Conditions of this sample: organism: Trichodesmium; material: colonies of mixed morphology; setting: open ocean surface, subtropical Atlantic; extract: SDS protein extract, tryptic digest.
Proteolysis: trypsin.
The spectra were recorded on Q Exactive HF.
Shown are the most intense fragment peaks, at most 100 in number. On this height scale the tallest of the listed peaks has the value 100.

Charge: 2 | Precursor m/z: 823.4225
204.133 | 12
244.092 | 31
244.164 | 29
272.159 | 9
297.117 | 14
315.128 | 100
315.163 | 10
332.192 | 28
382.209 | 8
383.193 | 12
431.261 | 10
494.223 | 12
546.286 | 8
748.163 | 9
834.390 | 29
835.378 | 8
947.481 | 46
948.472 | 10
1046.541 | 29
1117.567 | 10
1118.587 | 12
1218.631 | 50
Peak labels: {"204.133": "y2 +GK", "332.192": "y3 +Q", "431.261": "y4 +V", "546.286": "y5 +D", "834.390": "y8 +NSS", "947.481": "y9 +I", "1046.541": "y10 +V", "1218.631": "y12 +TA", "244.092": "b2 +QD", "315.128": "b3 +A", "315.163": "y3-17", "297.117": "b3-18", "272.159": "TAV internal"}
Ranked matches:
#1 QDAITAVINSSDVQGK: 0.99
PTMs: none
Theoretical neutral mass: 1644.8319 Da
Intensity explained: 77%
Observed mass: 1644.830 Da
Stretches of unproven order: Q1-D2, T5-A6, N9-S11, G15-K16